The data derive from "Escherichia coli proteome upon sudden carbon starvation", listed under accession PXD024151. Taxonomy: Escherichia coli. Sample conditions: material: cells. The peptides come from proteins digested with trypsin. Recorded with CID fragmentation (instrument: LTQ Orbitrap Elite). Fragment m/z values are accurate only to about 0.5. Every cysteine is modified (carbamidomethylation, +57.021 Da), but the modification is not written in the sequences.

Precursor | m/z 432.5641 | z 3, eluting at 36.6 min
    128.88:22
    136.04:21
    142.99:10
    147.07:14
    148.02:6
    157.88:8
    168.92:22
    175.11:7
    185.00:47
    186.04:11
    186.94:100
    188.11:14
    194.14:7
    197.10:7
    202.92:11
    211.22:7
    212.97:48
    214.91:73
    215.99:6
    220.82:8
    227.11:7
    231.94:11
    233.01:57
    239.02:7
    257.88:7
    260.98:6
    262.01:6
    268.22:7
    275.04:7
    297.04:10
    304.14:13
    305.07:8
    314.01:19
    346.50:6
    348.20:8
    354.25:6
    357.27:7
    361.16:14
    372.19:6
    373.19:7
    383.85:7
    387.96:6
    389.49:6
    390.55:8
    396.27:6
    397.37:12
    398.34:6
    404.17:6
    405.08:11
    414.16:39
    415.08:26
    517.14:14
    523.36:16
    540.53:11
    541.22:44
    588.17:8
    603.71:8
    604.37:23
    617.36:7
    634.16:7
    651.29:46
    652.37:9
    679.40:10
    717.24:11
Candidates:
- QQGSDAALALGHK 0.45
Ion assignments:
147.07 y1
314.01 b3
297.04 b3-17